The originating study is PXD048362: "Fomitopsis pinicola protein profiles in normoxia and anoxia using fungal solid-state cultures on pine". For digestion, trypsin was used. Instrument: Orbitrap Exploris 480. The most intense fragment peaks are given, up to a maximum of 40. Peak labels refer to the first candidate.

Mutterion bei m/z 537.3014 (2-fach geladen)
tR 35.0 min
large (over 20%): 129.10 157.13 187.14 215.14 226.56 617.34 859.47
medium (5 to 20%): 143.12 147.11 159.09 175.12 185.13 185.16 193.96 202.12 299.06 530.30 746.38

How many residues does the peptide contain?
Length: 10 residues.

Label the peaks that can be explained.
175.12	y1+
530.30	y5+
617.34	y6+
746.38	y7+
859.47	y8+
215.14	b2+
187.14	a2+

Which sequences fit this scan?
{"TILESGQIGR": "secure"}

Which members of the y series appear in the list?
y1, y5, y6, y7 and y8.

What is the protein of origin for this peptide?
NAD-binding protein (FOMPIDRAFT_73828, S8DN14, Fomitopsis schrenkii), residues 147 to 156.